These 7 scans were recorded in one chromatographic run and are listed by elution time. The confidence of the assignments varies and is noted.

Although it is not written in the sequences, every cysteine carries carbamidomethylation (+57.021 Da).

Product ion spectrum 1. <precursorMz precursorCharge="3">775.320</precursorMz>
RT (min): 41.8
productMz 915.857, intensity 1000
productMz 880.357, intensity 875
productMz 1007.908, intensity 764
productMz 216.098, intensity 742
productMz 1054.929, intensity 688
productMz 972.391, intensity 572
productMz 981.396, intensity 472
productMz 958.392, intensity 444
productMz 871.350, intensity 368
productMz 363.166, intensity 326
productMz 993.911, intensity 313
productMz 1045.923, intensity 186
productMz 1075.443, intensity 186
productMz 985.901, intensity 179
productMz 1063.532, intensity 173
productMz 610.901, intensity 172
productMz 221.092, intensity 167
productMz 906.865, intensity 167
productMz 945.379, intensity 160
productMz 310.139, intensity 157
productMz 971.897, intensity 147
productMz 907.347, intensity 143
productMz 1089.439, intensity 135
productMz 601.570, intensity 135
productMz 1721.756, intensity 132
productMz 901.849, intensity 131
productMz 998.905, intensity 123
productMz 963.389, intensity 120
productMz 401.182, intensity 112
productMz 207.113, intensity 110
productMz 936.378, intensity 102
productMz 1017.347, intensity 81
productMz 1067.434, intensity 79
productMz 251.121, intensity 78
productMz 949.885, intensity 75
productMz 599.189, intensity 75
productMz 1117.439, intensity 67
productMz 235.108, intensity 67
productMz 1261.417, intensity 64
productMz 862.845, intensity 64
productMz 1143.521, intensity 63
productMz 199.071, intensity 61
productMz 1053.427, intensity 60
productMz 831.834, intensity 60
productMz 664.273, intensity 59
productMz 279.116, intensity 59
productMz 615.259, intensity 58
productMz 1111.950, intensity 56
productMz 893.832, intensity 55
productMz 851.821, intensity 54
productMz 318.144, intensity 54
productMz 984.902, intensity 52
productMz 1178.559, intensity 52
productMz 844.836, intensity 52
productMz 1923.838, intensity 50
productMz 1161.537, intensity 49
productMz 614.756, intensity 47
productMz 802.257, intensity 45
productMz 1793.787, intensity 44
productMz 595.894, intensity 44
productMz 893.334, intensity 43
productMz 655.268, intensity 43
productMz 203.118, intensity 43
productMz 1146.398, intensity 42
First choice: TNFMAPGMEEDRPMGQIAYGA and a calcium ion in place of two protons (+37.947 Da), position not fixed by the fragments
Confidence: highly likely, 90%
Ions assigned: [(915.857, "b16 2+"), (880.357, "y16 2+"), (1007.908, "b18 2+"), (216.098, "b2"), (1054.929, "y19 2+"), (972.391, "b17 2+"), (981.396, "y18 2+"), (871.350, "y16-H2O 2+"), (363.166, "b3"), (1045.923, "y19-H2O 2+"), (1063.532, "y10"), (221.092, "YG internal"), (906.865, "y17-H2O 2+"), (310.139, "y3"), (1089.439, "b19 2+"), (998.905, "b18-H2O 2+"), (963.389, "b17-H2O 2+"), (207.113, "AY-CO internal"), (1017.347, "b9"), (251.121, "FM-CO internal"), (235.108, "AY internal"), (1261.417, "b11"), (199.071, "b2-NH3"), (831.834, "y15 2+"), (279.116, "FM internal"), (1111.950, "y20 2+"), (851.821, "b15 2+"), (1178.559, "y11"), (1161.537, "y11-NH3"), (1146.398, "b10")]

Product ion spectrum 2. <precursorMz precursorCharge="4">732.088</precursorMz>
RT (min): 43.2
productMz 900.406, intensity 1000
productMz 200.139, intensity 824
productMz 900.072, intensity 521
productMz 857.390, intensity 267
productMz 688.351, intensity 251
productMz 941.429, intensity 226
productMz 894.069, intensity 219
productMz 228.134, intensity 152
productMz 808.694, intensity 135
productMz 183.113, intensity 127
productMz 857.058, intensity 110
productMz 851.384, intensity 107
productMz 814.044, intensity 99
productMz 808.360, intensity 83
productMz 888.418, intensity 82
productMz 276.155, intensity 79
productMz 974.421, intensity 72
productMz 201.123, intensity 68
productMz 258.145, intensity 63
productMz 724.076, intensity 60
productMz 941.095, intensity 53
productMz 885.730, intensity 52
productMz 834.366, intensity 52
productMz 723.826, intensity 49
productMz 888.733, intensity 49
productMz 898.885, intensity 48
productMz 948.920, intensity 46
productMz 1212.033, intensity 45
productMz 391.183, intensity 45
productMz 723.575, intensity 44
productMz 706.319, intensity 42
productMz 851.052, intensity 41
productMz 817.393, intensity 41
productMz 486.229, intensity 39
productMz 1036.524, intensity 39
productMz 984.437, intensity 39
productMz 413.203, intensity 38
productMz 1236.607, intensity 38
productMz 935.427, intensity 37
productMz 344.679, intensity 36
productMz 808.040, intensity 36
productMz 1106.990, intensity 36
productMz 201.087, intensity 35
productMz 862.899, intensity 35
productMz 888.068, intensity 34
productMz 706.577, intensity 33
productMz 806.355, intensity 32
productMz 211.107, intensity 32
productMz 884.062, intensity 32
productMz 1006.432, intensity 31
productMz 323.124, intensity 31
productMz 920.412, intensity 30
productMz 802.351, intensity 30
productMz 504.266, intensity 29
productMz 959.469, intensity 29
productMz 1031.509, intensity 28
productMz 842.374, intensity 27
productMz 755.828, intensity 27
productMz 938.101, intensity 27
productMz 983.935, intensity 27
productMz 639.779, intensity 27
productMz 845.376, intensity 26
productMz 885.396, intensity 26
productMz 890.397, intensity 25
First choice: NIEEARPFEDLTVDEVAAAEPSIDEK + a calcium ion in place of two protons (+37.947 Da) (site open)
Confidence: highly likely, 90%
Ions assigned: [(900.406, "y24 3+ M+1"), (200.139, "a2"), (900.072, "y24 3+"), (857.390, "y23 3+ M+1"), (688.351, "y6"), (228.134, "b2"), (183.113, "TV-H2O internal"), (857.058, "y23 3+"), (814.044, "y22 3+"), (276.155, "y2"), (201.123, "TV internal"), (258.145, "y2-H2O"), (898.885, "b15 2+"), (391.183, "y3"), (817.393, "y7"), (486.229, "EEAR internal"), (984.437, "b17 2+ M+1"), (413.203, "PSID internal"), (344.679, "y6 2+"), (1106.990, "y20 2+"), (201.087, "EA internal"), (862.899, "y16 2+"), (806.355, "y15 2+"), (211.107, "b2-NH3"), (920.412, "y17 2+"), (504.266, "y4"), (959.469, "y9"), (755.828, "y14 2+"), (983.935, "b17 2+"), (639.779, "y12-H2O 2+")]

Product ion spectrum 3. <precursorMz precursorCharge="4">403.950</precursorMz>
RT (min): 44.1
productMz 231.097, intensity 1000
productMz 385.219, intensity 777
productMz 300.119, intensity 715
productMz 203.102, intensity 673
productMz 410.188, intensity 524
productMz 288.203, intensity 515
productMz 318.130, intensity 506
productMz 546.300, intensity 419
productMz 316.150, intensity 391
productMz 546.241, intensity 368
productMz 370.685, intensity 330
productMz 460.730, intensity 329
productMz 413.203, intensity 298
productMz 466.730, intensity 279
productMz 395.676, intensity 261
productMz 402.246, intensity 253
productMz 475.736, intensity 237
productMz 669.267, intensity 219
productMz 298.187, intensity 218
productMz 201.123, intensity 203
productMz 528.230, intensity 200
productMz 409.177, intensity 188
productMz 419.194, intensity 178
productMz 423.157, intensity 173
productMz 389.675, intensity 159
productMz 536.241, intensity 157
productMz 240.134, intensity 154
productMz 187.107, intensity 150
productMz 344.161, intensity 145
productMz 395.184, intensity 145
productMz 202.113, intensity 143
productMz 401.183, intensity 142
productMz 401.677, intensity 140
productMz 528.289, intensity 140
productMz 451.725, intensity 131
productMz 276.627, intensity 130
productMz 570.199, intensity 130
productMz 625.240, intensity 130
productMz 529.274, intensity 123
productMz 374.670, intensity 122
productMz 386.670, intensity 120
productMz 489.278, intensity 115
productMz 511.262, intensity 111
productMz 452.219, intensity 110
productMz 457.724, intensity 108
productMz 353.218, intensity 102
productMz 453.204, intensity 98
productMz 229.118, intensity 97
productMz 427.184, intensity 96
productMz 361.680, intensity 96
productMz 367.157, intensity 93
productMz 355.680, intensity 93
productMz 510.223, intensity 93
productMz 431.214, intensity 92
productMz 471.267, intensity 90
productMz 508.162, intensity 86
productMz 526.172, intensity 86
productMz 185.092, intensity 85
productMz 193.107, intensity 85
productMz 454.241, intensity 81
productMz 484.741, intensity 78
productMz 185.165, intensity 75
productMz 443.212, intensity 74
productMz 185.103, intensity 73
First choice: TESIDVLDGLGSNIR with an aluminium ion in place of three protons (+23.958 Da) (unlocalised)
Confidence: highly likely, 90%
Ions assigned: [(231.097, "b2"), (385.219, "y3-NH3"), (300.119, "b3-H2O"), (203.102, "a2"), (288.203, "y2"), (318.130, "b3"), (546.300, "y5"), (413.203, "b4-H2O"), (402.246, "y3"), (669.267, "b6"), (201.123, "SI internal"), (528.289, "y5-H2O"), (570.199, "b5"), (529.274, "y5-NH3"), (489.278, "y4"), (229.118, "LD internal"), (431.214, "b4"), (471.267, "y4-H2O")]

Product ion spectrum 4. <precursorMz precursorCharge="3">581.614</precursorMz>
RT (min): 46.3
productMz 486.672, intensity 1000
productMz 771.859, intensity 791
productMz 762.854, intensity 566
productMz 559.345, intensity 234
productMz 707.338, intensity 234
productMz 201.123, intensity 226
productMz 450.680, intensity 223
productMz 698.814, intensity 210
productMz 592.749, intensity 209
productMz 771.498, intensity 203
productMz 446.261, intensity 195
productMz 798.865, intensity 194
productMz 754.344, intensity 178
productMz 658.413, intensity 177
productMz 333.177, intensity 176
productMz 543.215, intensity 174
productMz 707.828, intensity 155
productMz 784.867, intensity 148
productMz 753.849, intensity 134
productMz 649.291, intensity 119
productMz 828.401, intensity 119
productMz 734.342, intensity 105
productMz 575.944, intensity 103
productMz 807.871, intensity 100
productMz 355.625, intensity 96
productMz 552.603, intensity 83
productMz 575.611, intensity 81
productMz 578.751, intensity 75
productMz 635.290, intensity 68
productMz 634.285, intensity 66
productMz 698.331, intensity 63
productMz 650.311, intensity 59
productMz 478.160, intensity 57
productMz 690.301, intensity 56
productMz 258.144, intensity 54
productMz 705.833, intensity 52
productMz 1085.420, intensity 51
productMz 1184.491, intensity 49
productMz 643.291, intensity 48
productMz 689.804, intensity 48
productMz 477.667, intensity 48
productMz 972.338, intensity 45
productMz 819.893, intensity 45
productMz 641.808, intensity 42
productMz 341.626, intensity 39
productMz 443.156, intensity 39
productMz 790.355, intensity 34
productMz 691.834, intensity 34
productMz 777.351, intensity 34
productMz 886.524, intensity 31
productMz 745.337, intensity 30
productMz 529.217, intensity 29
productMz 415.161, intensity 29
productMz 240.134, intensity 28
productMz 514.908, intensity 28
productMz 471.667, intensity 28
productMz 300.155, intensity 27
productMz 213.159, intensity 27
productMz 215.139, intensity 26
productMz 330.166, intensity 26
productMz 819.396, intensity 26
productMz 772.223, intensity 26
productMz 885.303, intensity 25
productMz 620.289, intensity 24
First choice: SLENNNFDLVILGEK + a calcium ion in place of two protons (+37.947 Da) (site open)
Confidence: highly likely, 90%
Ions assigned: [(771.859, "y13 2+"), (762.854, "y13-H2O 2+"), (559.345, "y5"), (707.338, "y12 2+"), (201.123, "b2"), (771.498, "y7"), (446.261, "y4"), (658.413, "y6"), (333.177, "y3"), (828.401, "y14 2+"), (575.944, "precursor-NH3 3+"), (552.603, "y14 3+"), (575.611, "precursor-H2O 3+"), (698.331, "y12-H2O 2+"), (650.311, "y11 2+"), (258.144, "y2-H2O"), (1085.420, "b9"), (1184.491, "b10"), (972.338, "b8"), (819.893, "y14-NH3 2+"), (641.808, "y11-NH3 2+"), (514.908, "y13 3+"), (300.155, "LGE internal"), (213.159, "LV internal"), (330.166, "b3"), (819.396, "y14-H2O 2+")]

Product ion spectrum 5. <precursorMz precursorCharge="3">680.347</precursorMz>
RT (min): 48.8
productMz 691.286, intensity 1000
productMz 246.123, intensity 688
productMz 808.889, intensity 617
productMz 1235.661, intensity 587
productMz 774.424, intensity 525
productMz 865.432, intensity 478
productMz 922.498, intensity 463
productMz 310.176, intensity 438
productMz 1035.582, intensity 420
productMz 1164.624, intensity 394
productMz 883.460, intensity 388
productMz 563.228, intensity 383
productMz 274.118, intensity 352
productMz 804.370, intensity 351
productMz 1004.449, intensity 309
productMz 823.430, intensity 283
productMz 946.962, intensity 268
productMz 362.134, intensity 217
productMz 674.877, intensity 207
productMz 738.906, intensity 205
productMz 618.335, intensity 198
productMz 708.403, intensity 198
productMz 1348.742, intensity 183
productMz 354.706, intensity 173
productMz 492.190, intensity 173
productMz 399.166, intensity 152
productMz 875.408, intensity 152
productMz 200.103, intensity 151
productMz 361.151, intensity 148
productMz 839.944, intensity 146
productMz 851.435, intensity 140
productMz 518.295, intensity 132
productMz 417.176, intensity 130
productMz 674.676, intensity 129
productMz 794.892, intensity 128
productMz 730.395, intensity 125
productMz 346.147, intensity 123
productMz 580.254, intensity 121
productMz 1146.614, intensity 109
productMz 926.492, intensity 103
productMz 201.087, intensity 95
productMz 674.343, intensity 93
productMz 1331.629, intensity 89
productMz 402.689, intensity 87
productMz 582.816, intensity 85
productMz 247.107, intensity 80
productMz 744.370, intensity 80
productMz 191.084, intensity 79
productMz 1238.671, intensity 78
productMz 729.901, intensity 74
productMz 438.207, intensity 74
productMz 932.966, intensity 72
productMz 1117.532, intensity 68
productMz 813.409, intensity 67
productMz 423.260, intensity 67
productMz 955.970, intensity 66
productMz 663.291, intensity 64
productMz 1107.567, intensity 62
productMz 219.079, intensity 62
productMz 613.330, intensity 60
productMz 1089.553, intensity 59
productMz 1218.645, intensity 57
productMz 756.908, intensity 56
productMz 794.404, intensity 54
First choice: QYS(-18.01)MAQIAELVDREIYK
Confidence: about even, 50%
Ions assigned: [(691.286, "b6"), (808.889, "b14 2+"), (1235.661, "y10"), (774.424, "y13 2+"), (865.432, "b15 2+"), (922.498, "y7"), (310.176, "y2"), (1035.582, "y8"), (1164.624, "y9"), (563.228, "b5"), (274.118, "b2-H2O"), (804.370, "b7"), (1004.449, "b9"), (823.430, "y6"), (946.962, "b16 2+"), (674.877, "y11 2+"), (738.906, "y12 2+"), (618.335, "y10 2+"), (708.403, "y5"), (1348.742, "y11"), (354.706, "y5 2+"), (492.190, "b4"), (875.408, "b8"), (200.103, "AQ internal"), (361.151, "b3"), (839.944, "y14 2+"), (518.295, "y8 2+"), (674.676, "precursor-NH3 3+"), (730.395, "y12-NH3 2+"), (1146.614, "y9-H2O"), (201.087, "AE internal"), (674.343, "precursor-H2O 3+"), (1331.629, "b12"), (582.816, "y9 2+"), (744.370, "b13 2+"), (729.901, "y12-H2O 2+"), (1117.532, "b10"), (423.260, "y3"), (663.291, "a6"), (1218.645, "y10-NH3")]

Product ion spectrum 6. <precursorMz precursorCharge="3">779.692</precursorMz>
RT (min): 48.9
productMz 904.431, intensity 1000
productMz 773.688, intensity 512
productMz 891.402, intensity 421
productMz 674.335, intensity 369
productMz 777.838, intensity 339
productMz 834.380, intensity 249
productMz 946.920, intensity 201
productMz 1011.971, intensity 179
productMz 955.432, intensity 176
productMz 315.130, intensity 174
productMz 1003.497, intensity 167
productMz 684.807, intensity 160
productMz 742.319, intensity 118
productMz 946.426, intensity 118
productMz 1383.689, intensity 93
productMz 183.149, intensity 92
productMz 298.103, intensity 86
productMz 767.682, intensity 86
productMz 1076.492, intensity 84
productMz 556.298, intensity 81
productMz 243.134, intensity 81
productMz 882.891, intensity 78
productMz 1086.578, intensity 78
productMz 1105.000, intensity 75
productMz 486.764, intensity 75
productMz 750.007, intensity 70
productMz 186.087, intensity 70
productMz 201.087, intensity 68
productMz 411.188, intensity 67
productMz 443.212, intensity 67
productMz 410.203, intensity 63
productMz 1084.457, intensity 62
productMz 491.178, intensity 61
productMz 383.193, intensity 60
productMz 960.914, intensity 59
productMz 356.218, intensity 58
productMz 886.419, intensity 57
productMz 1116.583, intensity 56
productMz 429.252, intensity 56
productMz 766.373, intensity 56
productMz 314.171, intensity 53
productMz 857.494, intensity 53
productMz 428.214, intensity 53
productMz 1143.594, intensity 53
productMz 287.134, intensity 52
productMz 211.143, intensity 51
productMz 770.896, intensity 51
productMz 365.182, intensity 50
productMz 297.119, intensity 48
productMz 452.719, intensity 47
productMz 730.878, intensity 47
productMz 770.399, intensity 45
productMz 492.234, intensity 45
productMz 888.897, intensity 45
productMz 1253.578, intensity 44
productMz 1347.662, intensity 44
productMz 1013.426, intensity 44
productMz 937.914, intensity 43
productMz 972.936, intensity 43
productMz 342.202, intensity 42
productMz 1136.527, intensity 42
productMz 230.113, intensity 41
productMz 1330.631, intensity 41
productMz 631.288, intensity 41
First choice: QGEIQNLADANVAAAVESAAAGGTA plus a calcium ion in place of two protons (+37.947 Da), site not determined
Confidence: about even, 40%
Ions assigned: [(773.688, "precursor-H2O 3+"), (315.130, "b3"), (298.103, "b3-NH3"), (186.087, "b2"), (411.188, "b4-NH3"), (410.203, "b4-H2O"), (1084.457, "y13"), (766.373, "b7-NH3"), (428.214, "b4"), (287.134, "a3"), (297.119, "b3-H2O"), (1013.426, "y12"), (1136.527, "b11-H2O"), (230.113, "y3-H2O")]

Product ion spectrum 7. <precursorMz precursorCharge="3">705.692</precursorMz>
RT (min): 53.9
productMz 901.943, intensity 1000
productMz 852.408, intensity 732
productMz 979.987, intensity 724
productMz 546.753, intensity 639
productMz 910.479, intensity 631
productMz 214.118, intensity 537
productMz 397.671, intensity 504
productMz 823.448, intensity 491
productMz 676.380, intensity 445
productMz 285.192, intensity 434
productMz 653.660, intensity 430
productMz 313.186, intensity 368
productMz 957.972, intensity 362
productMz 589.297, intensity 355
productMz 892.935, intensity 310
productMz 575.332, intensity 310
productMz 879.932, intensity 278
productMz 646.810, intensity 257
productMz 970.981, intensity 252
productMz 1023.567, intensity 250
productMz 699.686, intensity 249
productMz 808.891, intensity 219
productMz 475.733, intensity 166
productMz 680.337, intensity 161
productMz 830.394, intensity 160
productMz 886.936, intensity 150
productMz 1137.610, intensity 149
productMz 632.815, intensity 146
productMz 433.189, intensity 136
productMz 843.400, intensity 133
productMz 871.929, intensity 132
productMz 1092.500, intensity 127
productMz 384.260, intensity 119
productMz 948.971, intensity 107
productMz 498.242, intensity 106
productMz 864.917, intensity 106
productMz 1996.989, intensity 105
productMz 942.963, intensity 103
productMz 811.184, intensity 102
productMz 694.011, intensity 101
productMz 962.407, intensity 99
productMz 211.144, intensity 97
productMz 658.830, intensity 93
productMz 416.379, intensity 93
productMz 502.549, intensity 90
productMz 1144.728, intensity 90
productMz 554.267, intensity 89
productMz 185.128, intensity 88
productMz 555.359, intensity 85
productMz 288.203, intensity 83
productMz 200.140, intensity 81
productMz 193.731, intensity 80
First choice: GVGVVSAADALNLSFTGVMLR with a calcium ion in place of two protons (+37.947 Da) (unlocalised)
Confidence: highly likely, 90%
Ions assigned: [(901.943, "y17 2+"), (852.408, "y16 2+"), (979.987, "y19 2+"), (910.479, "y8"), (214.118, "b3"), (823.448, "y7"), (676.380, "y6"), (285.192, "a4"), (653.660, "y19 3+"), (313.186, "b4"), (892.935, "y17-H2O 2+"), (575.332, "y5"), (970.981, "y19-H2O 2+"), (1023.567, "y9"), (699.686, "precursor-H2O 3+"), (808.891, "y15 2+"), (1137.610, "y10"), (843.400, "y16-H2O 2+"), (1092.500, "b12"), (942.963, "y18-NH3 2+"), (185.128, "AL internal"), (288.203, "y2")]

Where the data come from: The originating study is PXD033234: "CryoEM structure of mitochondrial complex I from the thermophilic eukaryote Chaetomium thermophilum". Sample organism: Thermochaetoides thermophila. Conditions of this sample: material: purified mitochondrial complex I. Protease: trypsin. Acquisition details: instrument Orbitrap Fusion Lumos, fragmentation HCD.